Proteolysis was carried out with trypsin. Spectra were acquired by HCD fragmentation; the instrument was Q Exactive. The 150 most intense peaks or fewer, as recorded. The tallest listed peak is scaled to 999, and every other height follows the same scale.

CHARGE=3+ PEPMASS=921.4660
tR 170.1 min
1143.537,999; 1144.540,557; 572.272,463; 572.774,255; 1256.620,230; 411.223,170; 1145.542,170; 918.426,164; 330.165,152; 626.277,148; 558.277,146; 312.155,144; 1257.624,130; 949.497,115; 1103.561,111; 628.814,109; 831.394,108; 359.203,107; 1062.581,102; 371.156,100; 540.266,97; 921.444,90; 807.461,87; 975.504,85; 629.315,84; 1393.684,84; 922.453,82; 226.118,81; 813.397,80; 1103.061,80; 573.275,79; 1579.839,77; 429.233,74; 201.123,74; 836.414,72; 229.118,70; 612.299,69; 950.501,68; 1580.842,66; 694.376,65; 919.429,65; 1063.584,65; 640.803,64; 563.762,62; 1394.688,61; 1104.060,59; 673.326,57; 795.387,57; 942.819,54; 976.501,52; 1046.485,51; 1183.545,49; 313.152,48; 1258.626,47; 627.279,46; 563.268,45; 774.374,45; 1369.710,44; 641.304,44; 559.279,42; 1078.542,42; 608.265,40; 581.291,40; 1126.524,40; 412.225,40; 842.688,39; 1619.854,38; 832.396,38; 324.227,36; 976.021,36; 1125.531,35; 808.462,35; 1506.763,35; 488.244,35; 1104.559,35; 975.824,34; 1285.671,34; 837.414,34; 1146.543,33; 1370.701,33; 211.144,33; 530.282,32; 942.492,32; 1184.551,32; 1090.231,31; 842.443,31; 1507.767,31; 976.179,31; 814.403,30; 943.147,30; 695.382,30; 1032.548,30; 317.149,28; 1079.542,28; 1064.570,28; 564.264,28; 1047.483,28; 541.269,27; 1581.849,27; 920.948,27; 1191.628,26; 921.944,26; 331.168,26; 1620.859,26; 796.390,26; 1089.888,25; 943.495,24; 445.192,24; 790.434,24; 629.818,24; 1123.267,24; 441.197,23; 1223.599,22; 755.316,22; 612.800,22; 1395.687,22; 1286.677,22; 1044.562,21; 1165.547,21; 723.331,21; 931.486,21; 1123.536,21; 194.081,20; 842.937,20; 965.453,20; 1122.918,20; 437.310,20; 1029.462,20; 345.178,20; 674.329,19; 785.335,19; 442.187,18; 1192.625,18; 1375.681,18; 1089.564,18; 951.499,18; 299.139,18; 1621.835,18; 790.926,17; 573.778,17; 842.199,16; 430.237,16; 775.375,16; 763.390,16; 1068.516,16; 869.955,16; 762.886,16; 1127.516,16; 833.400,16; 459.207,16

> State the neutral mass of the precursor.
Using (m/z − 1.00728) × 3, the mass is 2761.376 Da.

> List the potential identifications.
* DLTVEPSAPSADPLILPQSGTGQEPSR - 0.99

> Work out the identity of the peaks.
201.123 -> a2 | 211.144 -> internal PL | 226.118 -> internal PQ | 229.118 -> b2 | 312.155 -> b3-H2O | 313.152 -> internal PQS | 324.227 -> internal PLI | 330.165 -> b3 | 331.168 -> b3 M+1 | 359.203 -> y3 | 371.156 -> internal PSAD | 411.223 -> b4-H2O | 412.225 -> b4-H2O M+1 | 429.233 -> b4 | 430.237 -> b4 M+1 | 437.310 -> internal PLIL | 488.244 -> y4 | 530.282 -> a5 | 540.266 -> b5-H2O | 541.269 -> b5-H2O M+1 | 558.277 -> b5 | 559.279 -> b5 M+1 | 563.268 -> y11-H2O++ | 563.762 -> y11-NH3++ | 564.264 -> y11-NH3++ M+1 | 572.272 -> y11++ | 572.774 -> y11++ M+1 | 573.275 -> y11++ M+2 | 573.778 -> y11++ M+3 | 581.291 -> internal PSADPL | 628.814 -> y12++ | 629.315 -> y12++ M+1 | 629.818 -> y12++ M+2 | 673.326 -> y6 | 674.329 -> y6 M+1 | 774.374 -> y7 | 775.375 -> y7 M+1 | 795.387 -> b8-H2O | 796.390 -> b8-H2O M+1 | 813.397 -> b8 | 814.403 -> b8 M+1 | 831.394 -> y8 | 832.396 -> y8 M+1 | 833.400 -> y8 M+2 | 918.426 -> y9 | 919.429 -> y9 M+1 | 975.504 -> y19++ | 1029.462 -> y10-NH3 | 1046.485 -> y10 | 1047.483 -> y10 M+1 | 1068.516 -> b11 | 1103.061 -> y22++ | 1103.561 -> y22++ M+1 | 1104.060 -> y22++ M+2 | 1104.559 -> y22++ M+3 | 1125.531 -> y11-H2O | 1143.537 -> y11 | 1144.540 -> y11 M+1 | 1145.542 -> y11 M+2 | 1146.543 -> y11 M+3 | 1183.545 -> b12 | 1184.551 -> b12 M+1 | 1256.620 -> y12 | 1257.624 -> y12 M+1 | 1258.626 -> y12 M+2 | 1369.710 -> y13 | 1375.681 -> b14-H2O | 1393.684 -> b14 | 1394.688 -> b14 M+1 | 1395.687 -> b14 M+2 | 1506.763 -> b15 | 1507.767 -> b15 M+1 | 1579.839 -> y15 | 1580.842 -> y15 M+1 | 1581.849 -> y15 M+2 | 1619.854 -> b16 | 1620.859 -> b16 M+1

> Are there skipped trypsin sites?
No, none.

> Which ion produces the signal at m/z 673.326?
m/z 673.326, ion y6, the last 6 residues (GQEPSR), charge 1+.